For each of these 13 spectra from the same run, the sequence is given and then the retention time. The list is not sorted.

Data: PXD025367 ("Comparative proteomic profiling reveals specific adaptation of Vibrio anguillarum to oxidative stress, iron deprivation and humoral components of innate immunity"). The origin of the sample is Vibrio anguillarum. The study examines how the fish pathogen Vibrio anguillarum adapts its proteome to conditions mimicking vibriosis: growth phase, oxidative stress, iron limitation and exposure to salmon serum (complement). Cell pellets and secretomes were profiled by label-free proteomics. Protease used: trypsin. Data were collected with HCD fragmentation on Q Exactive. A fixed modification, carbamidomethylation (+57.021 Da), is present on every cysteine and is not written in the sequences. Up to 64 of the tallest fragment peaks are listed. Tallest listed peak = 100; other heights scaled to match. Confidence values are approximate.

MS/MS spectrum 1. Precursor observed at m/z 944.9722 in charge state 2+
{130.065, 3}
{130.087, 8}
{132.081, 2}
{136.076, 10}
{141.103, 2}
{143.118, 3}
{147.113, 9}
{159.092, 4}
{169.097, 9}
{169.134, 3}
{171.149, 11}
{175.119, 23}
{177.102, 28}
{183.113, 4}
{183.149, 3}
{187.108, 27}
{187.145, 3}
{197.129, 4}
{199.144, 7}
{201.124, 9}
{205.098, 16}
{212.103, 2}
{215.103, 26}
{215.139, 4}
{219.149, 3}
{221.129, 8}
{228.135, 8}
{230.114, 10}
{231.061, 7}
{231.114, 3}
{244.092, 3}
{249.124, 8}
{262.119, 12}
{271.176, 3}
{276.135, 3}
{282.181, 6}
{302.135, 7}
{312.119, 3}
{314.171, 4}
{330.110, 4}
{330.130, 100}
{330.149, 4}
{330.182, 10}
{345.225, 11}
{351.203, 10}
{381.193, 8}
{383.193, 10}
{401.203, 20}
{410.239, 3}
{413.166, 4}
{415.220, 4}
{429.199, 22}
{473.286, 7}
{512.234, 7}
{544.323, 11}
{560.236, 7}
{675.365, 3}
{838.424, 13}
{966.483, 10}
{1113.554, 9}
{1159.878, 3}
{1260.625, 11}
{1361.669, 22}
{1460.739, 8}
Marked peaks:
y1 175.119
y3 345.225
y4 473.286
y5 544.323
y6 675.365
y7 838.424
y8 966.483
y9 1113.554
y10 1260.625
y11 1361.669
y12 1460.739
b2 215.103
b3 330.130
b4 429.199
y2-NH3 271.176
b3-H2O 312.119
a2 187.108
a3 302.135
a4 401.203
internal VV-CO 171.149
internal VT-H2O 183.113
internal VV 199.144
internal VT 201.124
internal TF-CO 221.129
internal DD 231.061
internal TF-H2O 231.114
internal TF 249.124
internal FQ 276.135
internal DVV 314.171
internal DVVT 415.220
Y immonium 136.076
Proposed peptides:
* VDDVVTFFQYMAQGLR [almost certain, 99%]
Elution time: 67.5 minutes

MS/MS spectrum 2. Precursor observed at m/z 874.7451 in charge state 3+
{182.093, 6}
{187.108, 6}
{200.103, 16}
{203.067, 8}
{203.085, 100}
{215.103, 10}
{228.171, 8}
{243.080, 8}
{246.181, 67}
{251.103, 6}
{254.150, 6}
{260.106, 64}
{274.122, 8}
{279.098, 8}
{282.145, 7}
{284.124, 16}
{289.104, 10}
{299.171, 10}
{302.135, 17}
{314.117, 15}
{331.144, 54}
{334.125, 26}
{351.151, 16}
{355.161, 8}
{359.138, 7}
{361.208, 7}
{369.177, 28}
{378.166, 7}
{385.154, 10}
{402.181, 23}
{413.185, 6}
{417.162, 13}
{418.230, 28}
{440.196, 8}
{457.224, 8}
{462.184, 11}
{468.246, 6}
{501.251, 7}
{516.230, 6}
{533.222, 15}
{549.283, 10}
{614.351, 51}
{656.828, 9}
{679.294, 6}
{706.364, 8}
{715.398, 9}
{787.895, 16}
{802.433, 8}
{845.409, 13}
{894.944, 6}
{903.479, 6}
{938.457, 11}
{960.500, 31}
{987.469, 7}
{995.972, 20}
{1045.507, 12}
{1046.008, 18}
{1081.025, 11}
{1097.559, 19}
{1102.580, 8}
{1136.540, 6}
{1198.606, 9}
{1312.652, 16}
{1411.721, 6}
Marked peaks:
y2 246.181
y3 361.208
y4 418.230
y6 614.351
y7 715.398
y8 802.433
y9 903.479
y10 960.500
y11 1097.559
y11++ 549.283
y12 1198.606
y13 1312.652
y13++ 656.828
y14 1411.721
y14++ 706.364
y15++ 787.895
y16++ 845.409
y17++ 894.944
y18++ 938.457
y19++ 995.972
y20++ 1045.507
y21++ 1081.025
b2 203.085
b3 334.125
b4 462.184
b5 533.222
y2-H2O 228.171
y22-NH3++ 1136.540
internal SV 187.108
internal QA 200.103
internal DS 203.067
internal VD 215.103
internal DY-CO 251.103
internal PVG 254.150
internal MQ 260.106
internal DY 279.098
internal VDS-H2O 284.124
internal QAV 299.171
internal VDS 302.135
internal AMQ 331.144
internal PVGD 369.177
internal VDY 378.166
internal AMQA 402.181
internal DSVD 417.162
internal PVGDV 468.246
y20++ 13C 1046.008
Proposed peptides:
* MAMQAVDSVDYVNTHGTSTPVGDVK [almost certain, 99%]
Elution time: 24.1 minutes

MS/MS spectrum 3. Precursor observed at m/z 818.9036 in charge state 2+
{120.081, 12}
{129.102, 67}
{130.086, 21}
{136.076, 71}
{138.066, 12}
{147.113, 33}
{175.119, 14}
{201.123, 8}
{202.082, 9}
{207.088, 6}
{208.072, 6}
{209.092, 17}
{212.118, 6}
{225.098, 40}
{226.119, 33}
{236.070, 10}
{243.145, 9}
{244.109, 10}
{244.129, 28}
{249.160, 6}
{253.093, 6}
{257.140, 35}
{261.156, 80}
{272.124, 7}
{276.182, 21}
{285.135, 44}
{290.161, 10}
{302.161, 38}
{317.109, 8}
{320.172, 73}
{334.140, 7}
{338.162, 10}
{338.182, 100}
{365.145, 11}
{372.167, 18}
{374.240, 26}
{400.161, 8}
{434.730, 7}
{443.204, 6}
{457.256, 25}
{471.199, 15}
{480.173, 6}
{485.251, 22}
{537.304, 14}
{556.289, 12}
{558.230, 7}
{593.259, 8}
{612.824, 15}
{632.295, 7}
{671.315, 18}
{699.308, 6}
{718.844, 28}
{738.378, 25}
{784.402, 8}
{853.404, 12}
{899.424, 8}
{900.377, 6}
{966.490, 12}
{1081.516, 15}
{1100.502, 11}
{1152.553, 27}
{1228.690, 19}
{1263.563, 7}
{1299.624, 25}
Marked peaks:
y1 147.113
y2 261.156
y3 374.240
y4 537.304
y6 738.378
y7 853.404
y8 966.490
y9 1081.516
y10 1152.553
y11 1299.624
y12++ 718.844
b2 201.123
b3 338.182
b4 485.251
b5 556.289
b6 671.315
b7 784.402
b8 899.424
b10 1100.502
b11 1263.563
y1-H2O 129.102
y1-NH3 130.086
y2-H2O 243.145
y2-NH3 244.129
b3-H2O 320.172
a4 457.256
internal SN 202.082
internal SH-H2O 207.088
internal SH 225.098
internal HF-CO 257.140
internal HF 285.135
internal DSN 317.109
internal FAD 334.140
internal SNY 365.145
internal SHF 372.167
internal SHFA 443.204
internal HFAD 471.199
internal DSNY 480.173
F immonium 120.081
Y immonium 136.076
Proposed peptides:
* LSHFADLDSNYLNK [almost certain, 99%]
Elution time: 21.4 minutes

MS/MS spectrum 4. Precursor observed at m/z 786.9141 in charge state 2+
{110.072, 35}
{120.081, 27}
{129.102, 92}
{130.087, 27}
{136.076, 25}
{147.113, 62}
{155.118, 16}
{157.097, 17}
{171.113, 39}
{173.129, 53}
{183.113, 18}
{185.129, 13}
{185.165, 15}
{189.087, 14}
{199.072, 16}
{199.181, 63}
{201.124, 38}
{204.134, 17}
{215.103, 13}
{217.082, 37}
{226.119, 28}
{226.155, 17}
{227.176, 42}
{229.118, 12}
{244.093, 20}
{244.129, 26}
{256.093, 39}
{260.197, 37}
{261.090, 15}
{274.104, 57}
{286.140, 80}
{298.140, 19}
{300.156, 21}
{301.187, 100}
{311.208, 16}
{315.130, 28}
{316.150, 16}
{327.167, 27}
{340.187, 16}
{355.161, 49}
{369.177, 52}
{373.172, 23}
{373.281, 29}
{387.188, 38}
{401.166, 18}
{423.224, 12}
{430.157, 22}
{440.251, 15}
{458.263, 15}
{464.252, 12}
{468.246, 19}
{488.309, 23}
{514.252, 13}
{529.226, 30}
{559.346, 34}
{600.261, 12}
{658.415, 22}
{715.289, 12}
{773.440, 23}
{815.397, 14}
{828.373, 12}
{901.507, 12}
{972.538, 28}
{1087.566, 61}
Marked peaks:
y1 147.113
y2 260.197
y3 373.281
y4 488.309
y5 559.346
y6 658.415
y7 773.440
y8 901.507
y9 972.538
y10 1087.566
b2 171.113
b3 286.140
b4 387.188
y1-H2O 129.102
y1-NH3 130.087
b4-H2O 369.177
b5-H2O 468.246
internal GDT-H2O 256.093
internal GDT 274.104
internal DTV-H2O 298.140
internal ADI 300.156
internal DAQ 315.130
internal DTV 316.150
internal GDTV 373.172
internal DVAD 401.166
internal DAQD 430.157
Proposed peptides:
* IGDTVDAQDVADIIK [almost certain, 99%]
Elution time: 35.2 minutes

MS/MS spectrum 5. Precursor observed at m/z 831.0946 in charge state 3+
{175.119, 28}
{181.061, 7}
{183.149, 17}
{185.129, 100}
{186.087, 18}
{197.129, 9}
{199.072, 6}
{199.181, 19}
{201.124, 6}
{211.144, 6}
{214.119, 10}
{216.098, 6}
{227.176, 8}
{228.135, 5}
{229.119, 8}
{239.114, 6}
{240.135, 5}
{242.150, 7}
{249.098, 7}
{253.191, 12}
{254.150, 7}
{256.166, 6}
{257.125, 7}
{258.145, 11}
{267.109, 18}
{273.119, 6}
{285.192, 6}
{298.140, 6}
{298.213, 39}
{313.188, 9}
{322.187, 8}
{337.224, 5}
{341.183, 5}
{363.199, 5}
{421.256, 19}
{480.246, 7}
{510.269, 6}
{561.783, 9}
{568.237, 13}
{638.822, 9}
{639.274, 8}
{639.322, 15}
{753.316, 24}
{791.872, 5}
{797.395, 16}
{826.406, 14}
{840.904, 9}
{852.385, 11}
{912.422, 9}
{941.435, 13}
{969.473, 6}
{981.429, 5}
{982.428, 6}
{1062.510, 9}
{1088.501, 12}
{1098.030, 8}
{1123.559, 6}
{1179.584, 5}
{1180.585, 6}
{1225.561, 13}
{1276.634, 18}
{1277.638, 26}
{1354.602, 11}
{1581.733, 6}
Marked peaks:
y1 175.119
y3 363.199
y4 510.269
y7 826.406
y8 941.435
y9 1088.501
y10 1225.561
y11 1354.602
y13 1581.733
y14++ 840.904
y17++ 969.473
b2 185.129
b3 298.213
internal SGI-H2O 240.135
internal LAG 242.150
internal AGQ 257.125
internal SGI 258.145
internal GQS 273.119
Proposed peptides:
* ALLAGQSGIVNIEHFDTTNFSTR [almost certain, 99%]
Apparently also in the isolation window: HETAEANVECAPGPLDNFDVFR/3 at m/z 830.05, with b2 267.109, y2 322.187, y3 421.256, b5 568.237, b6 639.274, b7 753.316, y6 797.395, b8 852.385, y7 912.422, b9 981.429, y10 1179.584, y11 1276.634
Elution time: 36.2 minutes

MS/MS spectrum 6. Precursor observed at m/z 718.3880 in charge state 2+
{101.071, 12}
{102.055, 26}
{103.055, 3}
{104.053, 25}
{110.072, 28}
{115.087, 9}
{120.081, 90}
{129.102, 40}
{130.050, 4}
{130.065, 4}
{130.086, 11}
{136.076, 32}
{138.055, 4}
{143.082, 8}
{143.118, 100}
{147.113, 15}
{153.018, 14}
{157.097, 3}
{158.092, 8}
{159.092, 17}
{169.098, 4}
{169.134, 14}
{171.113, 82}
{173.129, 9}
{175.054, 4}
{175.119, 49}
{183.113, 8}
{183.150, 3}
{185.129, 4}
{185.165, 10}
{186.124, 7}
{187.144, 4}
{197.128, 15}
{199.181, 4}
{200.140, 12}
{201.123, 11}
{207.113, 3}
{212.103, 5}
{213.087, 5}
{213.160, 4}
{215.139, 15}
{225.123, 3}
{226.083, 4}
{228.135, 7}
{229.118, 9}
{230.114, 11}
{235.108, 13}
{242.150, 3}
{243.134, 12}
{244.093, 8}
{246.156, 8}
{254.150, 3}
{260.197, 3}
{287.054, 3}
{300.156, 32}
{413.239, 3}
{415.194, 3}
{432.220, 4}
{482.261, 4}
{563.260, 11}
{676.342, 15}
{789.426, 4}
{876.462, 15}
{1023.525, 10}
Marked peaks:
y1 175.119
y3 432.220
y4 563.260
y5 676.342
y6 789.426
y7 876.462
y8 1023.525
b2 171.113
b3 300.156
b4 413.239
y1-NH3 158.092
y3-NH3 415.194
a2 143.118
internal SL-CO 173.129
internal SL-H2O 183.113
internal SL 201.123
internal FS-CO 207.113
internal EL-CO 215.139
internal EL-H2O 225.123
internal VE 229.118
internal FS 235.108
internal EL 243.134
Q immonium 101.071
E immonium 102.055
M immonium 104.053
F immonium 120.081
Proposed peptides:
* AVELFSLLMQER [almost certain, 99%]
Elution time: 50.7 minutes

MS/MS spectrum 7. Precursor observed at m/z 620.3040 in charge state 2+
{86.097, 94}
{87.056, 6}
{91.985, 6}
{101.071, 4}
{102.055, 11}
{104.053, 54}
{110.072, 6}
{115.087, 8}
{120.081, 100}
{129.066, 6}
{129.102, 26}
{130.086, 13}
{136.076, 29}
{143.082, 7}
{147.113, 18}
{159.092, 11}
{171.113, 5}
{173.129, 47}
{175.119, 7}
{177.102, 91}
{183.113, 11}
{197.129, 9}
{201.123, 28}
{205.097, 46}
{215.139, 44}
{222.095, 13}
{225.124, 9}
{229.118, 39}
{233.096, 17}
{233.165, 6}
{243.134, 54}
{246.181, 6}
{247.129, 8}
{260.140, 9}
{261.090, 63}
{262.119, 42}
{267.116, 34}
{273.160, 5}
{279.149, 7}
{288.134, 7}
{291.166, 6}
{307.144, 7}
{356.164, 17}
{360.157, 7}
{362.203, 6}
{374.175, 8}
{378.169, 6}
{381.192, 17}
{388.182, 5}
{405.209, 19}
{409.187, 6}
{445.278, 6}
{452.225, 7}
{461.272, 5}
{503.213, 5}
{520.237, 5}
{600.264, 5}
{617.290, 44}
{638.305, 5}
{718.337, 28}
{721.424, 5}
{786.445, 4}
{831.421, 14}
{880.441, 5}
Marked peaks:
y1 147.113
y3 291.166
y4 405.209
y5 520.237
y6 617.290
y7 718.337
y8 831.421
b2 205.097
b3 262.119
b4 409.187
y1-H2O 129.102
y1-NH3 130.086
y4-NH3 388.182
y5-NH3 503.213
y6-NH3 600.264
a2 177.102
a4 381.192
internal IT-H2O 197.129
internal IT 215.139
L/I immonium 86.097
N immonium 87.056
F immonium 120.081
Proposed peptides:
* GFGFITPDNGSK [almost certain, 99%]
Elution time: 25.3 minutes

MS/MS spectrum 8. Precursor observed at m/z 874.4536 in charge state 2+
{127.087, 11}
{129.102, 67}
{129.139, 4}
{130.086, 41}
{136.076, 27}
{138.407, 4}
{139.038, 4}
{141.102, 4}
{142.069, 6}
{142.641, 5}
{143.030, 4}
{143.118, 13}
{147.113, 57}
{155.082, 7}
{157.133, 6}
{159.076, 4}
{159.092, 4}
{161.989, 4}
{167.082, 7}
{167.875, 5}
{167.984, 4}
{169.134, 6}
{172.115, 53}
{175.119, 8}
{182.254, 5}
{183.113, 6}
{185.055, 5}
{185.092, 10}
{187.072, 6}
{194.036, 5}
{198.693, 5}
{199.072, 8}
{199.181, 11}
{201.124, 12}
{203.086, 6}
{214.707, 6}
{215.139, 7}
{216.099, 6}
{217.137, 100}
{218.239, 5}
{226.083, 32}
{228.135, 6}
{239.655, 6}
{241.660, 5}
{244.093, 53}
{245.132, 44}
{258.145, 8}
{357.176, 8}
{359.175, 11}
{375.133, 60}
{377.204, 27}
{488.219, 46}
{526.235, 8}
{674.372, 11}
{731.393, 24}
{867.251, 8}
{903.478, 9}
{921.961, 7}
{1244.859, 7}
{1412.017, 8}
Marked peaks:
y1 147.113
y3 377.204
y6 674.372
y7 731.393
y9 903.478
b2 245.132
b3 359.175
b4 488.219
y1-H2O 129.102
y1-NH3 130.086
y2-H2O 258.145
a2 217.137
internal INE 357.176
internal NEM 375.133
Proposed peptides:
* MINEMILTAGPSITEK [almost certain, 99%]
Elution time: 34.6 minutes

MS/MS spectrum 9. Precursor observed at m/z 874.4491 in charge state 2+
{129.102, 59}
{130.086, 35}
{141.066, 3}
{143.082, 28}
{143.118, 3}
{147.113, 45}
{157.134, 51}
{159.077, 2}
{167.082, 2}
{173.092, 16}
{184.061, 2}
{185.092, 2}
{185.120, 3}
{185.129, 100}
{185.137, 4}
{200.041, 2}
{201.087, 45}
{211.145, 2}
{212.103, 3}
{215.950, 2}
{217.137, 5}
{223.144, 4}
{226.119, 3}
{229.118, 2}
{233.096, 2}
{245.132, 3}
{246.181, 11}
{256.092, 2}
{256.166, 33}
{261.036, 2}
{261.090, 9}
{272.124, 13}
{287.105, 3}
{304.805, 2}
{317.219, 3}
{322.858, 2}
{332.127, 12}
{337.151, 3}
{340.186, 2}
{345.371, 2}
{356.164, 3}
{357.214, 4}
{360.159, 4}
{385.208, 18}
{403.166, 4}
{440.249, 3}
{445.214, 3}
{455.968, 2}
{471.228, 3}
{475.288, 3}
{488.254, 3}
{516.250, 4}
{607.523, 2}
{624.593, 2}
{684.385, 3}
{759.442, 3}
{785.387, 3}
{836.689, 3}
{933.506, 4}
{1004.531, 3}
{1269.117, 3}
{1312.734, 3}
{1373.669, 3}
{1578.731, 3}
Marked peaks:
y1 147.113
y2 246.181
y3 317.219
y5 475.288
y9 933.506
y10 1004.531
b2 185.129
b3 256.166
b4 385.208
b5 516.250
y1-H2O 129.102
y1-NH3 130.086
a2 157.134
a4 357.214
a5 488.254
internal AS-H2O 141.066
internal AA 143.082
internal AS 159.077
internal TA 173.092
internal AE 201.087
internal ML-CO 217.137
internal LD 229.118
internal EM-CO 233.096
internal ML 245.132
internal EM 261.090
internal AAE 272.124
internal AEM 332.127
internal MLD 360.159
internal AAEM 403.166
internal AEML 445.214
Proposed peptides:
* LAAEMLDASENKGTAVK [almost certain, 99%]
Elution time: 15.9 minutes

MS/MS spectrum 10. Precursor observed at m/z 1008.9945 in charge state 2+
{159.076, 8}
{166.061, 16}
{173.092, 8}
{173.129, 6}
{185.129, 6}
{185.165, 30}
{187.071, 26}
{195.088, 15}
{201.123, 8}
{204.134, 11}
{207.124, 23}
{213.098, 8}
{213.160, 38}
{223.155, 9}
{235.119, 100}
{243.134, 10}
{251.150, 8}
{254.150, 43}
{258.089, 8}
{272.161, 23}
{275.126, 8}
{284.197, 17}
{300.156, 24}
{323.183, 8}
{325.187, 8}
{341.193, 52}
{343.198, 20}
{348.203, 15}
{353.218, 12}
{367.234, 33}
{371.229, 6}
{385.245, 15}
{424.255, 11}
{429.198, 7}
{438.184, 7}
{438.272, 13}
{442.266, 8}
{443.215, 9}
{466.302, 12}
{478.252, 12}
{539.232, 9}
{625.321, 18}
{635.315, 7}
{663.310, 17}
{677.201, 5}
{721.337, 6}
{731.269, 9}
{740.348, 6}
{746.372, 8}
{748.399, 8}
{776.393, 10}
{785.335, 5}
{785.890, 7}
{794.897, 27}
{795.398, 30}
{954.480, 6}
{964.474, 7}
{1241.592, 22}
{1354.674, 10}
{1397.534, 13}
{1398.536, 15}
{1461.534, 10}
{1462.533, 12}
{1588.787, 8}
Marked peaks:
y2 204.134
y3 341.193
y4 478.252
y5 625.321
y6 740.348
y8 954.480
y11 1241.592
y12 1354.674
y13++ 746.372
y14 1588.787
y14++ 794.897
b2 187.071
b3 300.156
b4 429.198
b6 663.310
b7 776.393
y3-H2O 323.183
y14-H2O++ 785.890
a2 159.076
a3 272.161
a6 635.315
a7 748.399
internal PHI 348.203
y14++ 13C 795.398
Proposed peptides:
* DALEPHISAETLDFHHGK [almost certain, 99%]
Apparently also in the isolation window: IVATVAPCCSGDMVTCM(ox)K/2 at m/z 1008.44, with b2 213.160, b3 284.197, b4 385.245, y6 785.335, y12 1461.534
Elution time: 19.1 minutes

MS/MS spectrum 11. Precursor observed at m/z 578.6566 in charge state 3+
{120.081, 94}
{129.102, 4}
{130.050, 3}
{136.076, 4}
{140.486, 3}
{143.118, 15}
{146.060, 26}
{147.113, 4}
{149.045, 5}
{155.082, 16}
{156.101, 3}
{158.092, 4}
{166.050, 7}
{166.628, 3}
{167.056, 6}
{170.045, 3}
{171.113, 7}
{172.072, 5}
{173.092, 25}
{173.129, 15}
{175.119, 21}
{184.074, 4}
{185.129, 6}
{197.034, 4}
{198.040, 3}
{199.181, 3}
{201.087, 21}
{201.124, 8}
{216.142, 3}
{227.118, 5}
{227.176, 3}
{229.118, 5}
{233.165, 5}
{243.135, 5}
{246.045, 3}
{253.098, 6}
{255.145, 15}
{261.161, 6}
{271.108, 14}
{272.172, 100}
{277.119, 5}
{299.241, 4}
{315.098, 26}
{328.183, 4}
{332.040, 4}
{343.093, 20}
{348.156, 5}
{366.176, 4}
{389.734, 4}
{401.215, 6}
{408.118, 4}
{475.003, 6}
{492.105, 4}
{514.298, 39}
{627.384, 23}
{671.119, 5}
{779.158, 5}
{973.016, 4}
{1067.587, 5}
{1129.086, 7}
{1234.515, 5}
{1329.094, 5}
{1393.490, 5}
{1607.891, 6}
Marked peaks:
y1 175.119
y2 272.172
y3 401.215
y4 514.298
y5 627.384
b2 201.087
b3 348.156
y1-NH3 158.092
y2-NH3 255.145
a2 173.092
internal AV-CO 143.118
internal AV 171.113
internal SL-CO 173.129
internal LA 185.129
internal LI-CO 199.181
internal SL 201.124
internal LI 227.176
internal FL-CO 233.165
internal LE 243.135
internal FL 261.161
internal EF 277.119
F immonium 120.081
Proposed peptides:
* AEFLAVFESLILEPR [almost certain, 99%]
Elution time: 69.3 minutes

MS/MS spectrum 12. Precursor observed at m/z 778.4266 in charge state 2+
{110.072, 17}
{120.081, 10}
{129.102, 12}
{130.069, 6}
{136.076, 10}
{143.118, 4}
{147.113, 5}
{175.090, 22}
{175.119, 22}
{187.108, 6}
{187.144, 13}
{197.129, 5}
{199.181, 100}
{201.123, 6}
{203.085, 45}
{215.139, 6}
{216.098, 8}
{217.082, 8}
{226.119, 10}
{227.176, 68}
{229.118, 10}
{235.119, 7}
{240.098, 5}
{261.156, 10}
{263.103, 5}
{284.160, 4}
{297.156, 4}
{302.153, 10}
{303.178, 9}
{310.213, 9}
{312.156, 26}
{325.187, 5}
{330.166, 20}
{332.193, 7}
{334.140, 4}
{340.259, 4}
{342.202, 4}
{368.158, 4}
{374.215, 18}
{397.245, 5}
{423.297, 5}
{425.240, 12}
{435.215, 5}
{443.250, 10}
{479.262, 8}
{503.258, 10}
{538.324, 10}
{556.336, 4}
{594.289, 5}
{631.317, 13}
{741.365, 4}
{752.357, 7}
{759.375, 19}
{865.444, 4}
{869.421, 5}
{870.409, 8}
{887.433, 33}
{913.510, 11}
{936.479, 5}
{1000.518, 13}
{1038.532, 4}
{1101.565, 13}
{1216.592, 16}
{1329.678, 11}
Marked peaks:
y1 175.119
y2 303.178
y3 374.215
y4 503.258
y5 631.317
y6 759.375
y7 887.433
y8 1000.518
y9 1101.565
y10 1216.592
y11 1329.678
b2 227.176
b3 340.259
b5 556.336
y6-H2O 741.365
y7-H2O 869.421
y7-NH3 870.409
y7-H2O++ 435.215
b5-H2O 538.324
a2 199.181
internal TI-CO 187.144
internal TI-H2O 197.129
internal ID-CO 201.123
internal TI 215.139
internal DT 217.082
internal ID 229.118
internal IDT-H2O 312.156
internal IDT 330.166
internal IID 342.202
internal IIDT 443.250
Proposed peptides:
* LIIDTIQQQEAQR [almost certain, 99%]
Elution time: 23.8 minutes

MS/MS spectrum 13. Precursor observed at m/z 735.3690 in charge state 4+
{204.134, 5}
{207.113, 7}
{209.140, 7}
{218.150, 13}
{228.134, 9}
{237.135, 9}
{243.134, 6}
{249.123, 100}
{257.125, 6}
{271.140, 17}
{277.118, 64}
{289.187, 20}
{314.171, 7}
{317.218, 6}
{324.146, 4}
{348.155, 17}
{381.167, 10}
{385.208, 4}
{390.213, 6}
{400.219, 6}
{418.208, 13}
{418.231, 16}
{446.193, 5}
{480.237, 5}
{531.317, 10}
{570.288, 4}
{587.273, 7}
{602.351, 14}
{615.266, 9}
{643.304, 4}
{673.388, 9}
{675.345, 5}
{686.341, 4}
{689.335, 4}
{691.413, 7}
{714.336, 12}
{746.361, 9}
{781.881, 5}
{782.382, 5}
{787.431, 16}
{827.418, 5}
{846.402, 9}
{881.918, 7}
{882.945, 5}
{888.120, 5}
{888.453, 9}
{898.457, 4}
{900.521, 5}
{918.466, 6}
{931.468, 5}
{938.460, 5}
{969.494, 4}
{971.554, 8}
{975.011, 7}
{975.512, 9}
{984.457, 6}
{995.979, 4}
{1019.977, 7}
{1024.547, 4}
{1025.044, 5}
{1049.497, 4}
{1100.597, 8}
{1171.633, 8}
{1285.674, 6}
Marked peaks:
y2 218.150
y3 289.187
y4 418.231
y5 531.317
y6 602.351
y7 673.388
y8 787.431
y9 900.521
y10 971.554
y11 1100.597
y12 1171.633
y13 1285.674
y18++ 882.945
y19++ 918.466
y20++ 975.011
y21++ 1024.547
y26+++ 888.120
b2 277.118
b3 348.155
b7++ 446.193
b18++ 984.457
b19++ 1019.977
y4-H2O 400.219
a2 249.123
internal HV-CO 209.140
internal IN 228.134
internal HV 237.135
internal IE 243.134
internal NAA 257.125
internal EAI 314.171
internal WH 324.146
internal GWH 381.167
internal AEAI 385.208
internal GWHV 480.237
y26+++ 13C 888.453
y20++ 13C 975.512
y21++ 13C 1025.044
Proposed peptides:
* FEAYGWHVIAAVDGHNAEAINAAIEAAK [almost certain, 99%]
Elution time: 40.6 minutes